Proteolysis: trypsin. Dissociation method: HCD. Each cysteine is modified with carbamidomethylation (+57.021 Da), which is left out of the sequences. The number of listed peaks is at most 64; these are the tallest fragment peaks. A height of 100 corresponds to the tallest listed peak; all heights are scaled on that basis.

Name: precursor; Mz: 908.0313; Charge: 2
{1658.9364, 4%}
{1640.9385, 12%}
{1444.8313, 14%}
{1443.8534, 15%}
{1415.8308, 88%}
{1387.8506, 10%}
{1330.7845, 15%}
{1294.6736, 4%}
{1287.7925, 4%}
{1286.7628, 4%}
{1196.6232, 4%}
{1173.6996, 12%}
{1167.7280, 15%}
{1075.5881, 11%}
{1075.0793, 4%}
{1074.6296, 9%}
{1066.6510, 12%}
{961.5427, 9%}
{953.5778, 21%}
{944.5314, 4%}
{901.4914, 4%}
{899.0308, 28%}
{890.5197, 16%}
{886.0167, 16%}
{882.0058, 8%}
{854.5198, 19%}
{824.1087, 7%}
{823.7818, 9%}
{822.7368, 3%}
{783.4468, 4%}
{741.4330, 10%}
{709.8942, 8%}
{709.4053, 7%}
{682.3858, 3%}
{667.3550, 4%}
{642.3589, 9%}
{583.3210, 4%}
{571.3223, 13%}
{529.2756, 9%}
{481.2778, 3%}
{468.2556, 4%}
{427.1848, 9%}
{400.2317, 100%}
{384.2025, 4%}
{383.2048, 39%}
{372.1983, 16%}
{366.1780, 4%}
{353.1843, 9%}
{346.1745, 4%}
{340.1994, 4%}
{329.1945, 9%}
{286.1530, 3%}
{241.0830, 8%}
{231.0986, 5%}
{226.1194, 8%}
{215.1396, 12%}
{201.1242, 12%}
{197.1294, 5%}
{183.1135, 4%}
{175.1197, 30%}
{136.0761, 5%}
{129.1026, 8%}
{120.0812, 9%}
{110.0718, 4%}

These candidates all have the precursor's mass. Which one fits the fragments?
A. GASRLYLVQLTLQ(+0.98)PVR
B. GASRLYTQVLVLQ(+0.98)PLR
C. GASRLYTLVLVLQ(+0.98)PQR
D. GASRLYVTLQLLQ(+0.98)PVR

(C)

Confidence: secure, 99%
Assignments: 175.1197 -> y1, 400.2317 -> y3, 529.2756 -> y4, 642.3589 -> y5, 741.4330 -> y6, 854.5198 -> y7, 953.5778 -> y8, 1066.6510 -> y9, 1167.7280 -> y10, 1330.7845 -> y11, 1443.8534 -> y12, 372.1983 -> b4, 961.5427 -> b9, 481.2778 -> b9++, 1074.6296 -> b10, 1173.6996 -> b11, 1286.7628 -> b12, 1415.8308 -> b13, 1640.9385 -> b15, 286.1530 -> y2-NH3, 383.2048 -> y3-NH3, 468.2556 -> b5-NH3, 944.5314 -> b9-NH3, 899.0308 -> prec-H2O++, 197.1294 -> int TL-H2O, 215.1396 -> int TL, 226.1194 -> int PQ, 136.0761 -> immonium Y